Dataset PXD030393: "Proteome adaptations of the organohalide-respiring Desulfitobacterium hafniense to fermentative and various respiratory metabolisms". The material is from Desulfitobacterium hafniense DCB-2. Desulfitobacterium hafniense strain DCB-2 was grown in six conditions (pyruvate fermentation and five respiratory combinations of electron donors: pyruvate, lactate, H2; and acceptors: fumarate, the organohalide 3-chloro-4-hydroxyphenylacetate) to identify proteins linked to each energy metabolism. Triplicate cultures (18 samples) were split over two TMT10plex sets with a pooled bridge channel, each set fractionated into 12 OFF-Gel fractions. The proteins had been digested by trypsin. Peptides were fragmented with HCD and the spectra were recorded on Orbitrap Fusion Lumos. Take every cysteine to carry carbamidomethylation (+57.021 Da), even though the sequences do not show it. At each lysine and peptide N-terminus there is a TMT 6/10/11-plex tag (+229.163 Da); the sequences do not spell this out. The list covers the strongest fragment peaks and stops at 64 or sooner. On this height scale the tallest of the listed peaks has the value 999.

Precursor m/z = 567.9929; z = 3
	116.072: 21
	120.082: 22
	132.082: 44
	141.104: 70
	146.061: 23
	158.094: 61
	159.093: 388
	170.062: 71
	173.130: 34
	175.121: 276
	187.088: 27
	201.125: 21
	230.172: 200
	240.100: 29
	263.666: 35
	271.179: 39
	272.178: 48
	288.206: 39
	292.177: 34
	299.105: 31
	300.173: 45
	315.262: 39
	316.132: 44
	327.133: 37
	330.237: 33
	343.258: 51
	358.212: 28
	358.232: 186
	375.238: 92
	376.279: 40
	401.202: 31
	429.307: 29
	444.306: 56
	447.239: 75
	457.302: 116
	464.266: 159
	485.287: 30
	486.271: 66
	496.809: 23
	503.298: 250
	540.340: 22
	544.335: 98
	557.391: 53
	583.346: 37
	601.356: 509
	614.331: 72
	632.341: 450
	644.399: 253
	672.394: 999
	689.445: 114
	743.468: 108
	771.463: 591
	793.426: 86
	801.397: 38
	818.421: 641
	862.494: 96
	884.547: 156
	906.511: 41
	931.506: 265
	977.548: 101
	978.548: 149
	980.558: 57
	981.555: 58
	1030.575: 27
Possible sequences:
1) QVSGAVLWEQSIR | 0.99
Mods: only the fixed ones; Mass error: +9.2 ppm; Explained intensity: 79%; Bond coverage: 12 of 12; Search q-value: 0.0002; Protein's organism: Desulfitobacterium hafniense; Precursor neutral mass: 1700.957 Da
Peak labels: 158.09 (y1-NH3) | 159.09 (imm W) | 173.13 (int SI-CO) | 175.12 (y1) | 201.13 (int SI) | 230.17 (whole tag) | 271.18 (y2-NH3) | 272.18 (int LW-CO) | 288.21 (y2) | 300.17 (int LW) | 316.13 (int WE) | 330.24 (a1) | 358.21 (y3-NH3) | 358.23 (b1) | 375.24 (y3) | 401.20 (y6-NH3²⁺) | 429.31 (a2) | 457.30 (b2) | 485.29 (y4-H2O) | 486.27 (y4-NH3) | 503.30 (y4) | 544.34 (b3) | 583.35 (b4-H2O) | 601.36 (b4) | 614.33 (y5-H2O) | 632.34 (y5) | 644.40 (a5) | 672.39 (b5) | 743.47 (a6) | 771.46 (b6) | 801.40 (y6-NH3) | 818.42 (y6) | 884.55 (b7) | 931.51 (y7) | 1030.58 (y8)